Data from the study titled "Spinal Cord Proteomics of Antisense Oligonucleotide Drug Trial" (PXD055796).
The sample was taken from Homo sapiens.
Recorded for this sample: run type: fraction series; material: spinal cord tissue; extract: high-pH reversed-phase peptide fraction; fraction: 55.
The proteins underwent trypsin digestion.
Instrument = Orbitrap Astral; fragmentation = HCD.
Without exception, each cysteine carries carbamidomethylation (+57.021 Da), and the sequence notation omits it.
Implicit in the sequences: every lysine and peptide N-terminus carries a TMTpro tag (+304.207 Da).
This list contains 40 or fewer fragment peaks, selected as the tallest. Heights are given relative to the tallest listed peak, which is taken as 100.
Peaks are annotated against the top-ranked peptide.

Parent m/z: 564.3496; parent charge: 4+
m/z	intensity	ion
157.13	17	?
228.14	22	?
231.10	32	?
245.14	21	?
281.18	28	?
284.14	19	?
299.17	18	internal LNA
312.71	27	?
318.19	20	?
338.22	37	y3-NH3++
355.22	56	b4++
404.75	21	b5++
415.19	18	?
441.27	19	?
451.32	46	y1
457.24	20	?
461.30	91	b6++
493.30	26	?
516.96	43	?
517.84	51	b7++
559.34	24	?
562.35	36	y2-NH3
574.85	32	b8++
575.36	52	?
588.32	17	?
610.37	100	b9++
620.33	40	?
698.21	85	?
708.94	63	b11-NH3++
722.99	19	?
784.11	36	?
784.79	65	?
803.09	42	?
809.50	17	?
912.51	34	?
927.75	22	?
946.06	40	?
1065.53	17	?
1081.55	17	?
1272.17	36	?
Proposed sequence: HPIGVLLNAITELQK, 0.99
Modified residues: only the fixed ones
Calculated monoisotopic mass: 2253.3706 Da
Matched intensity: 38%
Source protein: Protein MEMO1 (MEMO1, Q9Y316)
Position in protein: 247-261
Order not fixed by the main ion series: H1-G4, I10-Q14